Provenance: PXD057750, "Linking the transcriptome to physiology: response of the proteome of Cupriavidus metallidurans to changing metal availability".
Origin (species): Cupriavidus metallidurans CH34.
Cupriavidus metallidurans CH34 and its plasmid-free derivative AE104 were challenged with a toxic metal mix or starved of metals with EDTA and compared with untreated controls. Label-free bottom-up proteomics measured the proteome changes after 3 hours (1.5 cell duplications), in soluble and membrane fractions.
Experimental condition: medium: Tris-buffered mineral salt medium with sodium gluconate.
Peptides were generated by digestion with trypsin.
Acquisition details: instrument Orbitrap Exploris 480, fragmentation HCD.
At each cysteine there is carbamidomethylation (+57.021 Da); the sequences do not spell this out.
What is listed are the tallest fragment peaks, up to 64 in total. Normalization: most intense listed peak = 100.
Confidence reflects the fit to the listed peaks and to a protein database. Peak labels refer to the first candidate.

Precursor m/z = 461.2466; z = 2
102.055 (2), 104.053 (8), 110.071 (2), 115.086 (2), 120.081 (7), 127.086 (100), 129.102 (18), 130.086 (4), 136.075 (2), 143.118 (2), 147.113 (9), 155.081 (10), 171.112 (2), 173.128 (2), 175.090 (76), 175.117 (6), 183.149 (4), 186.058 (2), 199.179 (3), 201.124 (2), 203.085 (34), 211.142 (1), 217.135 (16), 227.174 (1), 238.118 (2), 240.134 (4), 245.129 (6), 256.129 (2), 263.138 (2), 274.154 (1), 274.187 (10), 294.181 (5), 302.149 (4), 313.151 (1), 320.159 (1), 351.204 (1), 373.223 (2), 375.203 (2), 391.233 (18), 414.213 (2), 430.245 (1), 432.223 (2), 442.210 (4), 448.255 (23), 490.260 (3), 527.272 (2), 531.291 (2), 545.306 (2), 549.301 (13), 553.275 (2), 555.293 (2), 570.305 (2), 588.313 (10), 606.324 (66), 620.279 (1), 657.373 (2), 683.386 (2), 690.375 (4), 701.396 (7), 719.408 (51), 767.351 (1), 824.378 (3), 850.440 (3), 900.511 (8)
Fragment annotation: [(147.113, "y1+"), (294.181, "y2+"), (391.233, "y3+"), (448.255, "y4+"), (549.301, "y5+"), (606.324, "y6+"), (719.408, "y7+"), (850.440, "y8+"), (203.085, "b2+"), (129.102, "y1-H2O+"), (130.086, "y1-NH3+"), (373.223, "y3-H2O+"), (430.245, "y4-H2O+"), (531.291, "y5-H2O+"), (588.313, "y6-H2O+"), (701.396, "y7-H2O+"), (351.204, "y7-H2O++"), (175.090, "a2+"), (127.086, "int. GP-CO"), (143.118, "int. IG-CO"), (155.081, "int. GP"), (171.112, "int. IG"), (217.135, "int. PF-CO"), (238.118, "int. TGP-H2O"), (245.129, "int. PF"), (256.129, "int. TGP"), (302.149, "int. GPF"), (313.151, "int. GTGP"), (104.053, "imm(M)"), (120.081, "imm(F)")]
Best hit: AMIGTGPFK, 0.99
Modifications: none | Formula: C42H68N10O11S | Calculated monoisotopic mass: 920.4790 Da | Error: -0.4 ppm | Explained intensity: 84% | Cleavages seen: 8 of 8 | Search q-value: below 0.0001 | Neutral mass: 920.479 Da